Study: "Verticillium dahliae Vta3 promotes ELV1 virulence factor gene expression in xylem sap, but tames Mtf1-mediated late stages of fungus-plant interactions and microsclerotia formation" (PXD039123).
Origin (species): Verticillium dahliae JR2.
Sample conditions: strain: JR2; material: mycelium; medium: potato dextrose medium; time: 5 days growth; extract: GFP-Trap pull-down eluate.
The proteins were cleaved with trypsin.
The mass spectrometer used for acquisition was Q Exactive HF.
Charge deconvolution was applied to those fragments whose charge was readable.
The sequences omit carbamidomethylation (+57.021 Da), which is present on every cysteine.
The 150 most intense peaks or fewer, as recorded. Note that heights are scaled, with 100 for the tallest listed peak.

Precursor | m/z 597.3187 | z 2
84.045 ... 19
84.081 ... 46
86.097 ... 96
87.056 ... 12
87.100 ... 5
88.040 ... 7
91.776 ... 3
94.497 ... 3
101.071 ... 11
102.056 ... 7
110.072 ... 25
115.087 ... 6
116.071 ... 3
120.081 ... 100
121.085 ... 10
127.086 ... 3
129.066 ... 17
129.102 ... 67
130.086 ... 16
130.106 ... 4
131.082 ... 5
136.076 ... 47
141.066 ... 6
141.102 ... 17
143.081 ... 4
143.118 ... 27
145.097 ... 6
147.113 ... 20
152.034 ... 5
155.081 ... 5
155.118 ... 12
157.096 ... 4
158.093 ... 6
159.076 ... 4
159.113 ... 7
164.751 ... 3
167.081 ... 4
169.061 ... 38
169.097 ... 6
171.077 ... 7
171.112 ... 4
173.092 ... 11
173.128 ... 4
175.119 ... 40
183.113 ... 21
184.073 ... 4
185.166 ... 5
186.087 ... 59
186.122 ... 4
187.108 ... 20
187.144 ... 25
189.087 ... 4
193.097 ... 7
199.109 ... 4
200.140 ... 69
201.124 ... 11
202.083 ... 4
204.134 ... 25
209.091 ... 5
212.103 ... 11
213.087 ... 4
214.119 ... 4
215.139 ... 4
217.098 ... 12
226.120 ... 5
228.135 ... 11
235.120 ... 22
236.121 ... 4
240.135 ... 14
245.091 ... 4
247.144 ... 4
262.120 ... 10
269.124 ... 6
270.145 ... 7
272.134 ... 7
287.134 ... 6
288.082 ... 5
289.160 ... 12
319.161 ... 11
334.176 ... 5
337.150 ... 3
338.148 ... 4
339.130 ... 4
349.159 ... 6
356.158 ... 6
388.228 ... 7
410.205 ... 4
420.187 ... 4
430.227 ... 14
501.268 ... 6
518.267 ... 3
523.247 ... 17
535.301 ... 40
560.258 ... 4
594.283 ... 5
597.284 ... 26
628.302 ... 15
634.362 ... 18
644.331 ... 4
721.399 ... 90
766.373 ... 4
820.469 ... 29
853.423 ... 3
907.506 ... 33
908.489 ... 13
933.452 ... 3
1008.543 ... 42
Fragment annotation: 84.045 (imm(Q-NH3)), 87.056 (imm(N)), 101.071 (imm(Q)), 120.081 (imm(F)), 121.085 (imm(F) 13C), 158.093 (a2), 169.061 (b2-NH3), 175.119 (y1), 186.087 (b2), 269.124 (b3-H2O), 272.134 (y2-NH3), 287.134 (b3), 289.160 (y2), 334.176 (int. SVF), 356.158 (b4-H2O), 388.228 (y3), 518.267 (y4-NH3), 535.301 (y4), 560.258 (b6), 634.362 (y5), 721.399 (y6), 820.469 (y7), 907.506 (y8), 1008.543 (y9)
Assignment: GQTSVSVFVNR
Estimated probability: 99%
PTMs: none | Chemical formula: C51H84N16O17 | Calculated monoisotopic mass: 1192.6200 Da | Mass error: +2.4 ppm | Share of listed intensity explained: 38% | Bond coverage: 9 of 10 | Neutral mass: 1192.623 Da | Specificity: one end was not made by the enzyme